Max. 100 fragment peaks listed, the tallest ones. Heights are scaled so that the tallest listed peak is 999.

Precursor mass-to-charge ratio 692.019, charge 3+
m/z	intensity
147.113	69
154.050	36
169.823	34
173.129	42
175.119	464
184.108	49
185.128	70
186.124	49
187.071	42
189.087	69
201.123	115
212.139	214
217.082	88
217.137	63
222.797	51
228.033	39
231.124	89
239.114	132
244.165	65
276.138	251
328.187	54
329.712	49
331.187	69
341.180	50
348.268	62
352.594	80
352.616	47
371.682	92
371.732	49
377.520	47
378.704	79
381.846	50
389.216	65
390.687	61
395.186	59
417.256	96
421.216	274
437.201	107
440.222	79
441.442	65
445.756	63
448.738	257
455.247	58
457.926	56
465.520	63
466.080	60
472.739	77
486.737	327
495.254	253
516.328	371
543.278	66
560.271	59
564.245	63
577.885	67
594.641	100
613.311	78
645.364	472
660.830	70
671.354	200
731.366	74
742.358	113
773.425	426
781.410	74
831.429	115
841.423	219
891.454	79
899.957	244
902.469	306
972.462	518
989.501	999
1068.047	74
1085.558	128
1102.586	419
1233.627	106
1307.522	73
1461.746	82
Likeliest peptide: M(ox)KHTVEVMISEQEVNKR
Certainty: 99%
PTMs: oxidation on M1
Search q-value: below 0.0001
Taxon: Aliivibrio salmonicida
Observed mass: 2073.035 Da
Peak annotations: y8 (989.501), b8 (972.462), y5 (645.364), y1 (175.119), y6 (773.425), y9 (1102.586), y4 (516.328), b8²⁺ (486.737), y7 (902.469), b7²⁺ (421.216), y8²⁺ (495.254), b2 (276.138), y15²⁺ (899.957), b7 (841.423), b2-CH4SO (212.139), HT internal (239.114), b9 (1085.558), TV internal (201.123), y14²⁺ (831.429), b6 (742.358), y10 (1233.627), y3 (417.256), b6²⁺ (371.682), SE internal (217.082), y12 (1461.746), y15-NH3²⁺ (891.454), y6-NH3²⁺ (378.704), b5 (613.311), y12²⁺ (731.366), SE-CO internal (189.087), b9²⁺ (543.278), b3-H2O (395.186), VEV internal (328.187), TV-CO internal (173.129)

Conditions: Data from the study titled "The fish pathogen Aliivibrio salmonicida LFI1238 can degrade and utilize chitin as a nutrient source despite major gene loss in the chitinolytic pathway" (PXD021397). Material from Aliivibrio salmonicida LFI1238 was analysed. Sample details: strain: LFI1238; medium: minimal medium with 1% beta-chitin as sole carbon source; time: mid-exponential phase. The digestion used trypsin. Run on Q Exactive, fragmented with HCD.